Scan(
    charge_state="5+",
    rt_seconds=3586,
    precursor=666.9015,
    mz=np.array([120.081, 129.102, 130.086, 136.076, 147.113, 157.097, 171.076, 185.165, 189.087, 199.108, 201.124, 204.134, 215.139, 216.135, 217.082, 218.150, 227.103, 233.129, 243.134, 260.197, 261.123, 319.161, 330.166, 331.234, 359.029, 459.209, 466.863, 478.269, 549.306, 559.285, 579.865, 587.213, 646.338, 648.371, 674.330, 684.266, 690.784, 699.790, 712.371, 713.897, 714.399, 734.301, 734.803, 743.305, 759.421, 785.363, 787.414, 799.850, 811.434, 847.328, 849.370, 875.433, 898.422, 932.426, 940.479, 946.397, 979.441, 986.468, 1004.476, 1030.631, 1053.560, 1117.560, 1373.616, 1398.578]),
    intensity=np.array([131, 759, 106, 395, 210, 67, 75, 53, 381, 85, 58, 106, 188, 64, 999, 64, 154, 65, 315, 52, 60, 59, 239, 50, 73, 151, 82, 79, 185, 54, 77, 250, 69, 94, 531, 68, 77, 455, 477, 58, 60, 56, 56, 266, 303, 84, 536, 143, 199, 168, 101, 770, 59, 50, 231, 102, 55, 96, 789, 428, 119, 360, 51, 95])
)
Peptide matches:
* RMLESGLPEMNDPYVLSPEDDDDHQKDGK [90%]
Molecular formula: C139H216N38O53S2 | Precursor mass error: -3.2 ppm | Matched intensity: 41% | Cleavages seen: 11 of 28 | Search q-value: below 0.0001
What each peak is: 129.102: y1-H2O | 130.086: y1-NH3 | 136.076: imm. Y | 147.113: y1 | 201.124: b3++ | 204.134: y2 | 319.161: y3 | 466.863: y12+++ | 587.213: internal PEMND | 646.338: a6 | 674.330: b6 | 684.266: internal PEMNDP | 690.784: y12-H2O++ | 699.790: y12++ | 712.371: y6 | 734.301: y13-H2O++ | 734.803: y13-NH3++ | 743.305: y13++ | 759.421: a7 | 787.414: b7 | 799.850: y14++ | 979.441: y17++ | 1373.616: b12 | 1398.578: y12
Likely also present: SEIEYYAM[Oxidation]LAK/2 at m/z 667.32, with 217.082: b2 | 218.150: y2 | 330.166: b3 | 331.234: y3 | 459.209: b4 | 478.269: y4 | 549.306: y5 | 875.433: y7 | 1004.476: y8 | 1117.560: y9

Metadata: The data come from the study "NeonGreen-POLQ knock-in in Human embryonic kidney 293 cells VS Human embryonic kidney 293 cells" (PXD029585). The specimen is from Homo sapiens. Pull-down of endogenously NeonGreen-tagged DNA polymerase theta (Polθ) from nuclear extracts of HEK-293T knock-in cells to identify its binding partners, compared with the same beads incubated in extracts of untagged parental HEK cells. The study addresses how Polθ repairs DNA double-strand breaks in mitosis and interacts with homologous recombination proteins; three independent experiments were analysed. Experimental condition: strain: HEK-293T; material: nuclear extract; extract: mNeonGreen-Trap immunoprecipitation. Digestion: trypsin. Fragmentation by HCD; spectra measured on Orbitrap Exploris 480.